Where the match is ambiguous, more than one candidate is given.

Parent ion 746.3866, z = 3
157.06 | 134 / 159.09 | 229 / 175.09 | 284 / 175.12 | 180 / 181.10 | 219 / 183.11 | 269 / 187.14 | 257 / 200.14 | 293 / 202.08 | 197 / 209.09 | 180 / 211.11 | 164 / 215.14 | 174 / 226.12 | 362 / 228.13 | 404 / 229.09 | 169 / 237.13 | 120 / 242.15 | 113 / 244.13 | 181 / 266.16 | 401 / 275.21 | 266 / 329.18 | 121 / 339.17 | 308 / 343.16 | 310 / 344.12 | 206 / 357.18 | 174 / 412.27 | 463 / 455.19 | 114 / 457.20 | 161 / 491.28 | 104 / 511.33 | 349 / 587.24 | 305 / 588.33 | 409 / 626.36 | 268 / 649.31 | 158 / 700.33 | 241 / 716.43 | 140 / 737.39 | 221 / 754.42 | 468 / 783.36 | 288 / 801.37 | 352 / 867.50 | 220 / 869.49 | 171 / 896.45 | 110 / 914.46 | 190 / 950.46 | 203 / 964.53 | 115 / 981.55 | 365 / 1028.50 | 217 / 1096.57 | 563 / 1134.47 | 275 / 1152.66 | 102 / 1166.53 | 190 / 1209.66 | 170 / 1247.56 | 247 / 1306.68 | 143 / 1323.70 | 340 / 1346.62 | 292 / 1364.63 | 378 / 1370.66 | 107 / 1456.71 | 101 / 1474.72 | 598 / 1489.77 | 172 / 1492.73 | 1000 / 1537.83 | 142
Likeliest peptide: DKNNDITINLDNIQDVHKK (confidence 99%)
Modified residues: none; Molecular formula: C94H157N29O34; Monoisotopic mass: 2236.1448 Da; Mass error: -3.0 ppm; Explained intensity: 59%; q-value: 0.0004; Taxon: Plasmodium falciparum; Stretches of unproven order: D1-K2, N3-D5
Peak identities:
| m/z | ion |
|---|---|
| 275.21 | y2 |
| 412.27 | y3 |
| 511.33 | y4 |
| 626.36 | y5 |
| 754.42 | y6 |
| 867.50 | y7 |
| 981.55 | y8 |
| 491.28 | y8 2+ |
| 1096.57 | y9 |
| 1209.66 | y10 |
| 1323.70 | y11 |
| 1537.83 | y13 |
| 244.13 | b2 |
| 587.24 | b5 |
| 700.33 | b6 |
| 801.37 | b7 |
| 914.46 | b8 |
| 1028.50 | b9 |
| 1370.66 | b12 |
| 737.39 | y6-NH3 |
| 964.53 | y8-NH3 |
| 1306.68 | y11-NH3 |
| 226.12 | b2-H2O |
| 455.19 | b4-NH3 |
| 783.36 | b7-H2O |
| 896.45 | b8-H2O |
| 187.14 | internal IT-CO |
| 200.14 | internal IN-CO |
| 215.14 | internal IT |
| 228.13 | internal IN |
| 229.09 | internal NN |
| 237.13 | internal VH |
| 242.15 | internal IQ |
| 266.16 | internal HK |
| 329.18 | internal TIN |
| 343.16 | internal NDI |
| 344.12 | internal NND |
| 357.18 | internal IQD |
| 457.20 | internal NNDI |

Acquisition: The biological material was derived from Plasmodium falciparum 3D7. Co-immunoprecipitation of HA-tagged PfMed31 from P. falciparum 3D7 parasites; bound proteins analysed by LC-MS/MS on a Q Exactive. Recorded for this sample: strain: 3D7; genotype: PfMed31 HA-tagged; treatment: bait: PfMed31-HA. The digest was prepared with trypsin. Acquisition was done on Q Exactive.